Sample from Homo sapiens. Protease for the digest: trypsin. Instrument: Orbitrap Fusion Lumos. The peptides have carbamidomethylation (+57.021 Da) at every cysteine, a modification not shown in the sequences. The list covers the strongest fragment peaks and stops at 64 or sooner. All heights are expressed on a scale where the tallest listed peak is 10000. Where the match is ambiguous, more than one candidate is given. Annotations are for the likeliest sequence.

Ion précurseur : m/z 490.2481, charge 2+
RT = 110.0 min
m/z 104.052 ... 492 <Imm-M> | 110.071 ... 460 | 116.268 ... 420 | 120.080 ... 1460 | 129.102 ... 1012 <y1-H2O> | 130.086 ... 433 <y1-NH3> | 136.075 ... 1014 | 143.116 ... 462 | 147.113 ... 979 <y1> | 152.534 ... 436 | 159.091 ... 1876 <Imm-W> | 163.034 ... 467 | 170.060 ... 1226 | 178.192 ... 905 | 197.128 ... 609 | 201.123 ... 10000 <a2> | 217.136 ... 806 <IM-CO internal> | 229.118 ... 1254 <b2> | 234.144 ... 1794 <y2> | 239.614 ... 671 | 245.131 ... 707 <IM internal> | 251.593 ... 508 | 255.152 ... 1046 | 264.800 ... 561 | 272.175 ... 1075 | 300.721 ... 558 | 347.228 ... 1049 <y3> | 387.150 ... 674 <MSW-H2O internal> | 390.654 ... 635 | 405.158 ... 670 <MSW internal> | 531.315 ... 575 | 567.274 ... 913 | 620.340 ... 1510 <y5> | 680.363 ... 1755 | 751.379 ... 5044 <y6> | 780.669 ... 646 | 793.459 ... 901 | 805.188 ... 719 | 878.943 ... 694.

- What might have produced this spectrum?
  1) DIMSWLSK: 99%

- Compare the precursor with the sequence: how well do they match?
  That is an error of -2.9 ppm, since the calculated m/z is 490.2495.

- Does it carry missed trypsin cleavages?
  No missed sites.

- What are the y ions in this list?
  y1, y2, y3, y5 and y6.